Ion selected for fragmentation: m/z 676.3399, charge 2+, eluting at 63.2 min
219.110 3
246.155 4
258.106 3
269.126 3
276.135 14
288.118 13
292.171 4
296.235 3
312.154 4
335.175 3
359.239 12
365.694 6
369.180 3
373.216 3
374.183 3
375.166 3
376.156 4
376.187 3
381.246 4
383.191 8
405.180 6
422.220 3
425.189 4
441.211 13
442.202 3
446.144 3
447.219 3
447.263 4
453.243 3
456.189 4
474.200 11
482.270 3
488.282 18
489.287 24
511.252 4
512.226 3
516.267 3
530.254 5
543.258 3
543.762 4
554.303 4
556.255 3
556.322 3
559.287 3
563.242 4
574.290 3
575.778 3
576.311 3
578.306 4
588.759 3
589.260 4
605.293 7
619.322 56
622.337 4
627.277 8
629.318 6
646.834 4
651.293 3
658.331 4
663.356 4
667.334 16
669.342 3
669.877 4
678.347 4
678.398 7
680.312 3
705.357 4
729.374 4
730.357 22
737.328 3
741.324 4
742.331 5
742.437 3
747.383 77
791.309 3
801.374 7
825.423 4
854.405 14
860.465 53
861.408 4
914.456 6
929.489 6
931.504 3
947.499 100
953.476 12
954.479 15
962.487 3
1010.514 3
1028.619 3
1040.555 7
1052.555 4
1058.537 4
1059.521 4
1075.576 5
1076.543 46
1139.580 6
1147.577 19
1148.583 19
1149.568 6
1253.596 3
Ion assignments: y_2 246.155, y_3 359.239, y_4 488.282, y_5 619.322, y_6 747.383, y_7 860.465, y_8 947.499, y_9 1076.543, y_10 1147.577, y_10++ 574.290, b_3 276.135, b_4 405.180, b_6 605.293, y_6-H2O 729.374, y_6-NH3 730.357, y_7-NH3++ 422.220, y_8-H2O 929.489, y_9-H2O 1058.537, y_9-NH3 1059.521, y_9-NH3++ 530.254, b_5-H2O 474.200, p-H2O++ 667.334, int(AES) 288.118, y_10 isotope 1148.583
Sequences that fit:
1. GFAESLQMELAR (firm, 99%)
PTMs: none | Elemental formula: C58H94N16O19S | Monoisotopic mass: 1350.6602 Da | Matched intensity: 60% | Backbone bonds with an ion: 9 of 11 | Order taken from the database: G1-F2, A11-R12

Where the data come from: The analysed material came from Adineta vaga. The sample: material: whole animal soluble protein extract. The protease used was trypsin. Run on timsTOF Pro.